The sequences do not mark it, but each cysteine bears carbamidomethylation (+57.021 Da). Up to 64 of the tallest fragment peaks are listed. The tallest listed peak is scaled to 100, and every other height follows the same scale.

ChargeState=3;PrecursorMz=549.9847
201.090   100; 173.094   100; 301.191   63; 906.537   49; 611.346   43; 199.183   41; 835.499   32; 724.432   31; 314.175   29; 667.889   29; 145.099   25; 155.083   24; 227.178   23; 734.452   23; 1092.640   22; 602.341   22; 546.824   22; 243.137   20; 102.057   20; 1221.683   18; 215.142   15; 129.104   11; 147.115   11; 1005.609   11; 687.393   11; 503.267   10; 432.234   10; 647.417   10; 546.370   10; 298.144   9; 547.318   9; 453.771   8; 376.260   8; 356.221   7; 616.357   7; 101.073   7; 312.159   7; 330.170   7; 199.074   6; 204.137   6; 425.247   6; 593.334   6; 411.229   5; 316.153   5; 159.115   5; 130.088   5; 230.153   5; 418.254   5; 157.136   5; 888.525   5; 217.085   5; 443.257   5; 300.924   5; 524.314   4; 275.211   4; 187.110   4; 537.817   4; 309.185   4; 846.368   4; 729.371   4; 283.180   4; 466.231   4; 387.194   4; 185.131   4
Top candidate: AELIESVATSTGLTKK
Confidence: 99%
Formula: C71H126N18O26 | Monoisotopic mass: 1646.9091 Da | Mass error: +14.1 ppm | Bond coverage: 13 of 15 | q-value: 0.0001
Assignments:
201.090   100 [b2]; 173.094   100 [a2]; 301.191   63 [unknown]; 906.537   49 [y9]; 611.346   43 [y12^2]; 199.183   41 [internal-LI-CO]; 835.499   32 [y8]; 724.432   31 [y14^2]; 314.175   29 [b3]; 667.889   29 [y13^2]; 145.099   25 [unknown]; 155.083   24 [unknown]; 227.178   23 [internal-LI]; 734.452   23 [y7]; 1092.640   22 [y11]; 602.341   22 [y12-H2O^2]; 546.824   22 [y11^2]; 243.137   20 [internal-EL]; 102.057   20 [Imm-E]; 1221.683   18 [y12]; 215.142   15 [internal-LT]; 129.104   11 [y1-H2O]; 147.115   11 [y1]; 1005.609   11 [y10]; 687.393   11 [unknown]; 503.267   10 [unknown]; 432.234   10 [unknown]; 647.417   10 [y6]; 546.370   10 [y5]; 298.144   9 [internal-ESV-H2O]; 547.318   9 [unknown]; 453.771   8 [y9^2]; 376.260   8 [y3]; 356.221   7 [internal-ELI]; 616.357   7 [unknown]; 101.073   7 [unknown]; 312.159   7 [internal-IES-H2O]; 330.170   7 [internal-IES]; 199.074   6 [internal-ES-H2O]; 204.137   6 [unknown]; 425.247   6 [unknown]; 593.334   6 [unknown]; 411.229   5 [unknown]; 316.153   5 [internal-ESV]; 159.115   5 [internal-SV-CO]; 130.088   5 [y1-NH3]; 230.153   5 [internal-TK]; 418.254   5 [y8^2]; 157.136   5 [unknown]; 888.525   5 [y9-H2O]; 217.085   5 [internal-ES]; 443.257   5 [internal-LIES]; 300.924   5 [unknown]; 524.314   4 [unknown]; 275.211   4 [y2]; 187.110   4 [internal-SV]; 537.817   4 [y11-H2O^2]; 309.185   4 [unknown]; 846.368   4 [unknown]; 729.371   4 [unknown]; 283.180   4 [unknown]; 466.231   4 [unknown]; 387.194   4 [internal-ESVA]; 185.131   4 [unknown]

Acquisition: The sample: material: bacterial cells; medium: meat simulation medium; time: exponential growth phase. Protease: trypsin. The peptide ions were fragmented by HCD; the mass spectrometer was Q Exactive HF-X.